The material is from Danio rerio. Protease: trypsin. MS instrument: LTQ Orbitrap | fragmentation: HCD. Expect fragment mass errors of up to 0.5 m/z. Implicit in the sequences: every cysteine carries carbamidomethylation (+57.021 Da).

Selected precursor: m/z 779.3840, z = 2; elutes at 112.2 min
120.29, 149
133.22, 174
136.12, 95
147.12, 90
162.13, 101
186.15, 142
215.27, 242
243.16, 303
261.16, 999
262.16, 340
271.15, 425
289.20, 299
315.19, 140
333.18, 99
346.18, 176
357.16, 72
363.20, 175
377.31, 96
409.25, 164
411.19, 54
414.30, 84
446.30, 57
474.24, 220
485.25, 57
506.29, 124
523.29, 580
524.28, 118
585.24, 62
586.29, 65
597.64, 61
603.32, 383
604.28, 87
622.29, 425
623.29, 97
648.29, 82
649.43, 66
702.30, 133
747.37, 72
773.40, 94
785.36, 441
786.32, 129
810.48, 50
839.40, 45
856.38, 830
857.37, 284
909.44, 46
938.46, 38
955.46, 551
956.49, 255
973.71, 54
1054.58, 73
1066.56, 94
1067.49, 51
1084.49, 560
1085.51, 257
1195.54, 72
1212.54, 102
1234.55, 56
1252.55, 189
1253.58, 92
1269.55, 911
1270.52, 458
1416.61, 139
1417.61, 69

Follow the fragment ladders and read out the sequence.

In neutral form, the 2+ precursor at m/z 779.3840 has a mass of 1556.753 Da.

The y-ion series, read from the C-terminus, with a start of 19.018 (water plus a proton):
y1 147.12: +128.10 = K/Q
y2 262.16: +115.04 = D
y3 409.25: +147.09 = F
y4 523.29: +114.04 = N
y5 622.29: +99.00 = V
y6 785.36: +163.07 = Y
y7 856.38: +71.02 = A
y8 955.46: +99.08 = V
y9 1084.49: +129.03 = E
y10 1212.54: +128.05 = K/Q
y11 1269.55: +57.01 = G
y12 1416.61: +147.06 = F
Beyond the last y ion, up to the whole peptide (MH+): 141.15 = a stretch that the mass alone does not identify

b series, N-terminal residue first, counted from a proton (1.007):
b2 289.20: +288.19 = a gap, perhaps C(+57.02) + K/Q
b3 346.18: +56.98 = G
b4 474.24: +128.06 = K/Q
b5 603.32: +129.08 = E
b6 702.30: +98.98 = V
b7 773.40: +71.10 = A

From these steps alone: <gap 141.15>FG(K/Q)EVAYVNFD(K/Q).

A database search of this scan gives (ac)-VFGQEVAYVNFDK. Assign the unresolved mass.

(ac)-V accounts for the 141.15 gap (calc. 141.079).
The peptide's calculated mass is 1556.751 Da.

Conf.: strong, 85%
Labelled peaks:
136.12 → imm(Y)
147.12 → y(1)
261.16 → a(2)
262.16 → y(2)
271.15 → b(2)-H2O
289.20 → b(2)
346.18 → b(3)
409.25 → y(3)
446.30 → a(4)
474.24 → b(4)
506.29 → y(4)-NH3
523.29 → y(4)
524.28 → y(4) M+1
585.24 → b(5)-H2O
586.29 → b(5)-NH3
603.32 → b(5)
622.29 → y(5)
623.29 → y(5) M+1
702.30 → b(6)
773.40 → b(7)
785.36 → y(6)
786.32 → y(6) M+1
839.40 → y(7)-NH3
856.38 → y(7)
857.37 → y(7) M+1
938.46 → y(8)-NH3
955.46 → y(8)
956.49 → y(8) M+1
1066.56 → y(9)-H2O
1084.49 → y(9)
1085.51 → y(9) M+1
1195.54 → y(10)-NH3
1212.54 → y(10)
1252.55 → y(11)-NH3
1253.58 → y(11)-NH3 M+1
1269.55 → y(11)
1270.52 → y(11) M+1
1416.61 → y(12)
1417.61 → y(12) M+1